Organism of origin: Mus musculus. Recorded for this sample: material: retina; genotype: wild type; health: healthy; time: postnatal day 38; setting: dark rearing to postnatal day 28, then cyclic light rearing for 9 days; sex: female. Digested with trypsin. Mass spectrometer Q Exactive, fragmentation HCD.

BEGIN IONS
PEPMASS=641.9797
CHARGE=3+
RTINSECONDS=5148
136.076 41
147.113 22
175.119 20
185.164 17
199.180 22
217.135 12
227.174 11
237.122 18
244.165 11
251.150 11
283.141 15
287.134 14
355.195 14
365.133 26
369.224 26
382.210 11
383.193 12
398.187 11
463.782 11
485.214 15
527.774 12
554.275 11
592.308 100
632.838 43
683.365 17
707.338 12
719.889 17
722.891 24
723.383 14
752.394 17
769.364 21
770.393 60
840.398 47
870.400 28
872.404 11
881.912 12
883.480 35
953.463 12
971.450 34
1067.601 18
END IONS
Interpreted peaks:
y(1)	147.113
y(5)	592.308
y(6)	707.338
y(7)	870.400
y(8)	971.450
b(4)	485.214
b(7)	769.364
b(8)	840.398
b(10)^2+	527.774
PAN internal	283.141
imm(Y)	136.076
Possible sequences:
1) AFEHLGNALTYDPANYK, probability 0.99
Modifications: none | Theoretical neutral mass: 1922.9163 Da | Precursor error: +0.5 ppm | Cleavages seen: 8 of 16 | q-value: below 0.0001 | Protein's organism: Mus musculus | Precursor neutral mass: 1922.917 Da | Residues whose order the peaks leave open: A1-H4, L5-N7, P13-Y16
Another precursor seems to contribute: QSALISWQPPR [z=2] - y(1) 175.119, b(3) 287.134, y(3) 369.224, y(5) 683.365, y(6) 770.393, y(7) 883.480, y(9) 1067.601